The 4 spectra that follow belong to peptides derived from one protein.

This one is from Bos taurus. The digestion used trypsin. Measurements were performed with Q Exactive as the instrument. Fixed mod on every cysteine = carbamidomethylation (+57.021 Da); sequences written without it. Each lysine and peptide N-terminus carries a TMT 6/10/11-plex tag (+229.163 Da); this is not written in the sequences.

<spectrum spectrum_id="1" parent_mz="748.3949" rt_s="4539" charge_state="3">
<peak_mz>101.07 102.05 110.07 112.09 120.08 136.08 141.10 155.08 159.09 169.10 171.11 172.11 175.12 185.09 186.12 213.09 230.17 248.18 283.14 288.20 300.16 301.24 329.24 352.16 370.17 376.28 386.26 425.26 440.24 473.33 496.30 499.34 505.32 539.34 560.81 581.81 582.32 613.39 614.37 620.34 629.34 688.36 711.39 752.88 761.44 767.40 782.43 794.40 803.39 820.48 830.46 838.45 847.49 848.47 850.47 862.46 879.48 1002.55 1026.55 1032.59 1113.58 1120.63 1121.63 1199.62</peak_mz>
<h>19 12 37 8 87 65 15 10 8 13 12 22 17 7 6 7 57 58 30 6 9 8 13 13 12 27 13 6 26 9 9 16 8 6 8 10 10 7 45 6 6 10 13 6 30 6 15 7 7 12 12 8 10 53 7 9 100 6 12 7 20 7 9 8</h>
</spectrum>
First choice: VGLN(deam)FSPGQSFPASQAHLR, confident
Fragment annotation: y1 175.12 | y2 288.20 | y3 425.26 | y4 496.30 | y6 711.39 | y7 782.43 | y8 879.48 | y8²⁺ 440.24 | y9 1026.55 | y10 1113.58 | b1 329.24 | b2 386.26 | b3 499.34 | b4 614.37 | b5 761.44 | b6 848.47 | b8 1002.55 | y8-NH3 862.46 | b6-H2O 830.46 | b10-H2O 1199.62 | a1 301.24 | a6 820.48 | internal-PA-CO 141.10 | internal-PG 155.08 | internal-PA 169.10 | internal-GL 171.11 | internal-SP 185.09 | internal-PGQ 283.14 | internal-SPGQ 370.17 | imm. Q 101.07 | imm. H 110.07 | imm. R-NH3 112.09 | imm. F 120.08 | cleaved tag 230.17

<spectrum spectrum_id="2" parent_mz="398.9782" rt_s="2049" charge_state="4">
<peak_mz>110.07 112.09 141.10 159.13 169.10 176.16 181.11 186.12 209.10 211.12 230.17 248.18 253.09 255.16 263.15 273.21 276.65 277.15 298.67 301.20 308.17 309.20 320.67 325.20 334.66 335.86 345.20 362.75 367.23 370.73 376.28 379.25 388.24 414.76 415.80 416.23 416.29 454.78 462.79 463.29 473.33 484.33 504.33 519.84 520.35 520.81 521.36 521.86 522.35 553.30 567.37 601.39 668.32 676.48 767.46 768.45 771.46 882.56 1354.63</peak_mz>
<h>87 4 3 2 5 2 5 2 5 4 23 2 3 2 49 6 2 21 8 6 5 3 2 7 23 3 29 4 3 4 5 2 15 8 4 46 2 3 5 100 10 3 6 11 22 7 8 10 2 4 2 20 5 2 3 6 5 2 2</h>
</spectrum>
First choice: DAHDPARPGAK, confident
Fragment annotation: y1 376.28 | y3 504.33 | y4 601.39 | y4²⁺ 301.20 | y5²⁺ 379.25 | y6²⁺ 414.76 | y7²⁺ 463.29 | y7³⁺ 309.20 | y8²⁺ 520.81 | b1 345.20 | b2 416.23 | b3 553.30 | b3²⁺ 277.15 | b4 668.32 | b4²⁺ 334.66 | y5-NH3²⁺ 370.73 | y7-NH3²⁺ 454.78 | a2 388.24 | internal-PA-CO 141.10 | internal-PA 169.10 | internal-AH-CO 181.11 | internal-AH 209.10 | internal-HD 253.09 | internal-PAR 325.20 | imm. H 110.07 | imm. R-NH3 112.09 | cleaved tag 230.17

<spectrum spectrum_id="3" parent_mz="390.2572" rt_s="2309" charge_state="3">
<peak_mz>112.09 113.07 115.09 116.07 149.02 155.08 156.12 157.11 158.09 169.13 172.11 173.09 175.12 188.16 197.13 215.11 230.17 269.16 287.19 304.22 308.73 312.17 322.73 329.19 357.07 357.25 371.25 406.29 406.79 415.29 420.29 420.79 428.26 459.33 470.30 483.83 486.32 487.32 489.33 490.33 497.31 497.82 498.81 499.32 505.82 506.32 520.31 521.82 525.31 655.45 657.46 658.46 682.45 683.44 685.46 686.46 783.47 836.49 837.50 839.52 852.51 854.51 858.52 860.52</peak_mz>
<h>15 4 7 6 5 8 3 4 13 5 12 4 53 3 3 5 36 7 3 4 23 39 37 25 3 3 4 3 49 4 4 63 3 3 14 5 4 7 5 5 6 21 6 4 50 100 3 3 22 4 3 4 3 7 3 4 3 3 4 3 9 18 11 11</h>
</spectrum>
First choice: GKPVPGR, fairly confident
Fragment annotation: y1 175.12 | y3 329.19 | y4 428.26 | y5 525.31 | b1 287.19 | b2²⁺ 322.73 | b3²⁺ 371.25 | b4²⁺ 420.79 | b6²⁺ 497.82 | y1-H2O 157.11 | y1-NH3 158.09 | y2-NH3 215.11 | y3-NH3 312.17 | imm. R-NH3 112.09 | cleaved tag 230.17

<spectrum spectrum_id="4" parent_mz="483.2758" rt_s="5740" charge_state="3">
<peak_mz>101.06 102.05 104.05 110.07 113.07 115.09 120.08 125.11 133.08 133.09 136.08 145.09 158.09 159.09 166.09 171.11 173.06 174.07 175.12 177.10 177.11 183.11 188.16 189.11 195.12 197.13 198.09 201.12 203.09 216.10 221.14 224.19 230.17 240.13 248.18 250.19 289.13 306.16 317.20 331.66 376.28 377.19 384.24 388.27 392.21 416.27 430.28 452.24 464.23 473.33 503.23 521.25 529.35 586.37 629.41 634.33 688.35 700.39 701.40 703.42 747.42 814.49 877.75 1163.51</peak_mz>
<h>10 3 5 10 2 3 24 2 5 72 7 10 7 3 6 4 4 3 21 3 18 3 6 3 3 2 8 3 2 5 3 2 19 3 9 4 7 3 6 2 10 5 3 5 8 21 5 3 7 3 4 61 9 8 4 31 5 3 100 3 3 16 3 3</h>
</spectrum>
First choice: SVLGDILGSAMR, confident
Fragment annotation: y1 175.12 | y2 306.16 | y3 377.19 | y4 464.23 | y5 521.25 | y6 634.33 | y7 747.42 | b1 317.20 | b2 416.27 | b3 529.35 | b4 586.37 | b5 701.40 | b6 814.49 | y1-NH3 158.09 | y2-NH3 289.13 | y5-H2O 503.23 | a2 388.27 | internal-LG 171.11 | internal-GD 173.06 | internal-GSA-H2O 198.09 | internal-AM 203.09 | internal-GSA 216.10 | imm. M 104.05 | cleaved tag 230.17

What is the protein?
Alpha-2-macroglobulin (A2M, Q7SIH1).